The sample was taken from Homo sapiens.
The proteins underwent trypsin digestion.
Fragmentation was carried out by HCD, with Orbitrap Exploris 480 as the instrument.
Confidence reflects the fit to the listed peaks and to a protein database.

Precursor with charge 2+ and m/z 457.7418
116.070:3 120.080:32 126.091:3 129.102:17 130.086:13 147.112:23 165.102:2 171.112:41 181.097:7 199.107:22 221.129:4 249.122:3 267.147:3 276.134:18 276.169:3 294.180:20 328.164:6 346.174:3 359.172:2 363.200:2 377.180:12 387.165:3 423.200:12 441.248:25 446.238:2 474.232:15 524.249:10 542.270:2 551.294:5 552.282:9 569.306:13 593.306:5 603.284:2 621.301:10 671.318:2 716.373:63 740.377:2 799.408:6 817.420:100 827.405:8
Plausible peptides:
1. PTFQFFK, 0.99
Formula: C47H63N9O10 | Calculated monoisotopic mass: 913.4698 Da | Share of listed intensity explained: 94% | Bonds covered: 6 of 6 | Organism: Homo sapiens
Annotated peaks: 817.420 [y6], 716.373 [y5], 171.112 [a2], 120.080 [imm(F)], 441.248 [y3], 147.112 [y1], 199.107 [b2], 294.180 [y2], 276.134 [internal-FQ], 129.102 [y1-18], 474.232 [b4], 569.306 [y4], 130.086 [y1-17], 423.200 [internal-FQF], 377.180 [internal-TFQ], 621.301 [b5], 524.249 [internal-TFQF], 552.282 [y4-17], 181.097 [b2-18], 799.408 [y6-18], 328.164 [b3-18], 551.294 [y4-18], 593.306 [a5], 221.129 [internal-TF-28], 249.122 [internal-TF], 276.169 [y2-18], 346.174 [b3], 446.238 [a4], 603.284 [b5-18], 359.172 [internal-TFQ-18]